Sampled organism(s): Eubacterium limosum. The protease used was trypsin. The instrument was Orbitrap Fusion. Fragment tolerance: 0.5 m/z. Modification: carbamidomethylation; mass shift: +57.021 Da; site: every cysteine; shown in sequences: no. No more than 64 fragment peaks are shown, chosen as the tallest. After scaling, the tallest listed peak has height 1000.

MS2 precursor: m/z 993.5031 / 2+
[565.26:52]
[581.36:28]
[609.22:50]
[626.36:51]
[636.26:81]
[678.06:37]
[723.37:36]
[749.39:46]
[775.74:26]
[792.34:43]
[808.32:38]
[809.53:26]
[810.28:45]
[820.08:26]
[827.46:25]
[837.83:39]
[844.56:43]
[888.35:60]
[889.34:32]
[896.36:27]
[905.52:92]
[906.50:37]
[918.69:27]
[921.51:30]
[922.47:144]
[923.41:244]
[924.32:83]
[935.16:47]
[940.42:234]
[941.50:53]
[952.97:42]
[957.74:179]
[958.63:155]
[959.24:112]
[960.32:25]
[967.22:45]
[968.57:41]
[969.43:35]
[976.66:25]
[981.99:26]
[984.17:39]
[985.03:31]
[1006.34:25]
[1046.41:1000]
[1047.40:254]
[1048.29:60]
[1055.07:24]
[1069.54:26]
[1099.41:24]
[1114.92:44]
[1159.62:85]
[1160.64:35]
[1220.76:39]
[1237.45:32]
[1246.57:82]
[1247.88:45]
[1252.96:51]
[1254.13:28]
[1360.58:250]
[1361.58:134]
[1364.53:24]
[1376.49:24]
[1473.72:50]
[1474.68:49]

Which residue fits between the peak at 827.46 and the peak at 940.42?
A gap of 112.96 fits leucine or isoleucine (L/I), residue mass 113.08.

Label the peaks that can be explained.
ion	m/z
y4+	565.26
y5+ +A	636.26
y6+ +L	749.39
y9+ +PEA	1046.41
y10+ +I	1159.62
y11+ +S	1246.57
y12+ +N	1360.58
y13+ +I	1473.72
b6+	626.36
b8+ +NS	827.46
b9+ +I	940.42
b6-NH3+	609.22
b7-NH3+	723.37
b9-H2O+	922.47
b9-NH3+	923.41
b9-NH3+ M+1	924.32
b9+ M+1	941.50
y9+ M+1	1047.40
y10+ M+1	1160.64
y12+ M+1	1361.58
y13+ M+1	1474.68

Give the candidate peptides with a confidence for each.
  GDLNLINSIPEALACTER (99%)